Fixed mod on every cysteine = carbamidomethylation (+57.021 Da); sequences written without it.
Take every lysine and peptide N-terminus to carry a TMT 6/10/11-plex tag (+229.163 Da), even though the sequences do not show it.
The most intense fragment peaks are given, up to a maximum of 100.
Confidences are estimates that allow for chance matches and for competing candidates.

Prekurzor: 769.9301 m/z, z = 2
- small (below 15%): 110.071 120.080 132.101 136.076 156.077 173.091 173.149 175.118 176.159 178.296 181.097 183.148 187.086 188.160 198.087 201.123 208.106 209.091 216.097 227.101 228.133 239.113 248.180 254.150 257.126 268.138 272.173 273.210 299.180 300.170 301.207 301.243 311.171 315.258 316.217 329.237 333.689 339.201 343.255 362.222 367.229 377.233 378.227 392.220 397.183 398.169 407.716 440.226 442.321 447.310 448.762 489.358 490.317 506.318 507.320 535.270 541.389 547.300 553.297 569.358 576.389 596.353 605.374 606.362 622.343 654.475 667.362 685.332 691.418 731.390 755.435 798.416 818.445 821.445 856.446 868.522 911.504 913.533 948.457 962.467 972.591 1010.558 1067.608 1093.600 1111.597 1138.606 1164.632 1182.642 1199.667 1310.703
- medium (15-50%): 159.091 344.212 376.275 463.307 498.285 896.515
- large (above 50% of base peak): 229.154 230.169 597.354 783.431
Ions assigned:
132.101	y1 +L
229.154	y2 +P
344.212	b1 +N
498.285	b3 +PG
597.354	b4 +V
783.431	b5 +W
896.515	b6 +L
1010.558	b7 +N
1111.597	b8 +T
1182.642	b9 +A
1310.703	b10 +Q
339.201	y3-H2O
1093.600	b8-H2O
1164.632	b9-H2O
316.217	a1
569.358	a4
755.435	a5
868.522	a6
173.091	internal-TA
198.087	internal-NT-H2O
216.097	internal-NT
228.133	internal-LN
254.150	internal-PGV
272.173	internal-WL-CO
300.170	internal-WL
440.226	internal-PGVW
159.091	immonium W
230.169	whole tag
Candidates:
1. NPGVWLNTAQPL (99%)
Molecular formula: C68[13C]4H112N17[15N]O19
Theoretical neutral mass: 1537.8456 Da
Error: +0.1 ppm
Intensity explained: 56%
Bonds covered: 10 of 11
Source protein: Methyl-CpG-binding domain protein 3 (Mbd3, Q9Z2D8)
Protein's organism: Mus musculus
Neutral mass: 1537.846 Da
Cleavage: one end was not made by the enzyme

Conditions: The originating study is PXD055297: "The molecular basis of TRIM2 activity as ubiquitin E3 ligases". Species in the dataset: Homo sapiens and Mus musculus. Enzyme: trypsin. Ions fragmented via HCD.